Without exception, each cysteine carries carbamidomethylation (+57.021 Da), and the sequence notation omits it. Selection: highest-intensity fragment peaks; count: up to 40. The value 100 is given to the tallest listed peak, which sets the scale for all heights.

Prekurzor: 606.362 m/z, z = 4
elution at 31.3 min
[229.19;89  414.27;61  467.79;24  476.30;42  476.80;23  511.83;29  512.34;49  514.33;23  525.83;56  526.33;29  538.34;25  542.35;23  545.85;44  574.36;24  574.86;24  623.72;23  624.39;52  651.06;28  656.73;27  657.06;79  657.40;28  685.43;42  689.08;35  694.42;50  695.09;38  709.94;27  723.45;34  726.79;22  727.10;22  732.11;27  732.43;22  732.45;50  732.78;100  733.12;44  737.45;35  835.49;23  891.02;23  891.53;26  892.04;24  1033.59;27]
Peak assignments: 229.19: y2; 414.27: b4; 476.30: b9++; 525.83: b10++; 538.34: y5-H2O; 574.36: b11++; 657.06: b20+++; 694.42: b21+++; 732.45: b22+++; 737.45: b15++; 1033.59: b10-NH3
Candidate sequences:
  KGLDPARVNVPVIGGHAGKTIIPL (90%)
PTMs: none; Chemical formula: C110H188N32O29; Calculated mass: 2421.4220 Da; Explained intensity: 37%; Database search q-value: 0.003; Protein match: Malate dehydrogenase, mitochondrial (MDH2, P40926); Precursor neutral mass: 2421.419 Da; Stretches of unproven order: K1-D4, P5-N9, V12-G15, H16-T20, P23-L24

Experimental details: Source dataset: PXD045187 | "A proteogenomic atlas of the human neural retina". The sample originates from Homo sapiens. The protein sample was treated with chymotrypsin for digestion. Source instrument: timsTOF Pro 2. MS2 resolution: low (0.5 m/z tolerance).